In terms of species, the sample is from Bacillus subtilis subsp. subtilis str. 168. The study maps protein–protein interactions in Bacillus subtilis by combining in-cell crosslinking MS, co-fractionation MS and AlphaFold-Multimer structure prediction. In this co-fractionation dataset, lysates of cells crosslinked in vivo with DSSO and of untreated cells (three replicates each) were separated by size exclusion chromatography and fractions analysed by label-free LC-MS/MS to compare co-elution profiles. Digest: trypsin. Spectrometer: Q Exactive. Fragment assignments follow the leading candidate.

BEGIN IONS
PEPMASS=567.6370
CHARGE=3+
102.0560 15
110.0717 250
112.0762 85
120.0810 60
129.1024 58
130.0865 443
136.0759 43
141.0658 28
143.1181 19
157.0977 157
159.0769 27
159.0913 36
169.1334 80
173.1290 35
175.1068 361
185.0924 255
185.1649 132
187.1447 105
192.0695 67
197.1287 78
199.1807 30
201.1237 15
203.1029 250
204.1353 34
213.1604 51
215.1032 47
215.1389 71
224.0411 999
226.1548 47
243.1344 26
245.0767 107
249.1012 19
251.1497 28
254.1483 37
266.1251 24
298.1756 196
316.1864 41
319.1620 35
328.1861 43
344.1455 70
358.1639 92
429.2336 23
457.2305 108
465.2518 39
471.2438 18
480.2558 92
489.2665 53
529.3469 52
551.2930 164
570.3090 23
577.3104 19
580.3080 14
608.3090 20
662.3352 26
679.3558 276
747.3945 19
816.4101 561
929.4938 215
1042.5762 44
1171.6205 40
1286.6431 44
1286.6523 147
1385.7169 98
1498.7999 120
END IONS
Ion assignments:
480.26: y4
551.29: y5
679.36: y6
816.41: y7
929.49: y8
465.25: y8^2
1042.58: y9
1171.62: y10
1286.65: y11
1385.72: y12
1498.80: y13
203.10: b2
316.19: b3
577.31: y10-H2O^2
185.09: b2-H2O
298.18: b3-H2O
175.11: a2
141.07: GT-H2O internal
159.08: GT internal
185.16: LV-CO internal
187.14: TL-CO internal
197.13: TL-H2O internal
213.16: LV internal
215.10: VD internal
215.14: TL internal
243.13: Q(+0.98)L internal
245.08: DQ(+0.98) internal
251.15: LH internal
266.13: HQ internal
328.19: LVD internal
344.15: VDQ(+0.98) internal
429.23: TLVD internal
457.23: LVDQ(+0.98) internal
471.24: DQ(+0.98)LL internal
110.07: immonium H
120.08: immonium F
Proposed peptide: TTLVDQ(+0.98)LLHQAGTFR
Reliability: firm
Modified residues: deamidation on Q6; Precursor error: -0.1 ppm; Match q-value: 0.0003; From protein: Large ribosomal subunit assembly factor BipA (bipA, O07631); Position in protein: 21-35; Organism: Bacillus subtilis; Neutral mass: 1699.889 Da; Order not shown by the fragments: G12-R15